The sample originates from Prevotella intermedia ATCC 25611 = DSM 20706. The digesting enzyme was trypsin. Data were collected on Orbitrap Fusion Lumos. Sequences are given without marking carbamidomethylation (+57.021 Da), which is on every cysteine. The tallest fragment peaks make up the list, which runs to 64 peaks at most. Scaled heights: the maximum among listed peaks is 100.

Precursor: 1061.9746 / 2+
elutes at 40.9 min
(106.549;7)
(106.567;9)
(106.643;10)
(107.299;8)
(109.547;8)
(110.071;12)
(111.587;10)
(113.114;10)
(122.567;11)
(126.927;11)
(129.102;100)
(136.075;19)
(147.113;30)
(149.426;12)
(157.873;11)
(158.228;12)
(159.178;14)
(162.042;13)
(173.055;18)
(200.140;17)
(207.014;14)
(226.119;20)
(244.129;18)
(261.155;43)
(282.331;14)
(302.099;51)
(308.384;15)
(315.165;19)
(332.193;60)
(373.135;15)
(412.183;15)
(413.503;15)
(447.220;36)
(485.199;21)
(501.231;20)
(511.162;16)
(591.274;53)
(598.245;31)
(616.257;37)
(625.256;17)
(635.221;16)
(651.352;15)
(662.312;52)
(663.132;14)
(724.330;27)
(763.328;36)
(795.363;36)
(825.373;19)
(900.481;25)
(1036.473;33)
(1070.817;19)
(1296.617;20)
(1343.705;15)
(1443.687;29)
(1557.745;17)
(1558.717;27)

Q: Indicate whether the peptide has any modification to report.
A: Yes, as follows: oxidation on M10 and deamidation on N16.

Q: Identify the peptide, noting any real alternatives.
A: DGEAKDFFLM[Oxidation]QYAGSN[Deamidated]ANK
Confidence: 98%

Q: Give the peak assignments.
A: 129.102 [y1-H2O+], 136.075 [Y immonium], 147.113 [y1+], 173.055 [b2+], 200.140 [int(AK)], 244.129 [y2-NH3+], 261.155 [y2+], 302.099 [b3+], 315.165 [y3-NH3+], 332.193 [y3+], 373.135 [b4+], 447.220 [y4+], 501.231 [b5+], 591.274 [y6+], 598.245 [b6-H2O+], 616.257 [b6+], 662.312 [y7+], 763.328 [b7+], 825.373 [y8+], 1036.473 [y10-CH4SO+], 1296.617 [y12-CH4SO+], 1443.687 [y13-CH4SO+], 1558.717 [y14-CH4SO+]

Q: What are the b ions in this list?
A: b2, b3, b4, b5, b6 and b7.

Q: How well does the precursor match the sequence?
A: That is an error of +1.6 ppm, since the calculated m/z is 1061.9729.